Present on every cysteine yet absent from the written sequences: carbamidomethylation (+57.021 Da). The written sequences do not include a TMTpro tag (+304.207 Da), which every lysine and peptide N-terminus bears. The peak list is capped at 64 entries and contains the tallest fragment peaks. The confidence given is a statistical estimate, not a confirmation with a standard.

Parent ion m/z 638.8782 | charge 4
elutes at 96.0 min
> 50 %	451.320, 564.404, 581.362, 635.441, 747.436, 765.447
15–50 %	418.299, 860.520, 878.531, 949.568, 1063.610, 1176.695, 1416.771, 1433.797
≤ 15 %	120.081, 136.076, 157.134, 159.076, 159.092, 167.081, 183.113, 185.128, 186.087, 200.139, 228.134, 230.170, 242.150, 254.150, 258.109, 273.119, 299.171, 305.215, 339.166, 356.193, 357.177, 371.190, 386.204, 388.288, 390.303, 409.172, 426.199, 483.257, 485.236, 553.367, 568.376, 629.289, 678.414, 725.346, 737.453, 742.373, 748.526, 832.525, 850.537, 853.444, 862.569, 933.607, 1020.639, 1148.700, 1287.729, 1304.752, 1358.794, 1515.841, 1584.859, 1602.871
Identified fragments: {"y1": 451.320, "y2": 564.404, "y3": 635.441, "y4": 748.526, "y5": 862.569, "y6": 933.607, "y7": 1020.639, "b1": 418.299, "b2": 581.362, "b3": 678.414, "b4": 765.447, "b5": 878.531, "b6": 949.568, "b7": 1063.610, "b8": 1176.695, "b9": 1304.752, "b10": 1433.797, "y10-H2O": 1358.794, "b4-H2O": 747.436, "b5-H2O": 860.520, "b9-NH3": 1287.729, "b10-NH3": 1416.771, "b11-NH3": 1515.841, "b12-NH3": 1602.871, "a1": 390.303, "a2": 553.367, "a4": 737.453, "a5": 850.537, "a8": 1148.700, "int. LA-CO": 157.134, "int. SA": 159.076, "int. LA": 185.128, "int. AN": 186.087, "int. NI-CO": 200.139, "int. NI": 228.134, "int. IQ": 242.150, "int. QE": 258.109, "int. SAN": 273.119, "int. LAN": 299.171, "int. QEV-H2O": 339.166, "int. NIQ": 356.193, "int. QEV": 357.177, "int. IQE": 371.190, "int. SLAN": 386.204, "int. PSLAN": 483.257, "int. NIQE": 485.236, "Imm-Y": 136.076, "cleaved tag": 305.215}
Best match: LYPSLANIQEVSANIAIK - 99%
Modifications: only the fixed ones | Chemical formula: C104[13C]14H196N24[15N]4O33 | Theoretical neutral mass: 2551.4871 Da | Precursor mass error: -1.3 ppm | Bonds covered: 17 of 17 | Observed mass: 2551.484 Da | Residues the ladder does not order: none

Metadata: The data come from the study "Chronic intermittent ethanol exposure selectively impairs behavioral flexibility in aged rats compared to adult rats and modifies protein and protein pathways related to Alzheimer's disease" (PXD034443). Species sampled: Rattus norvegicus. Protein digestion was performed with trypsin. The mass spectrometer used for acquisition was Q Exactive HF.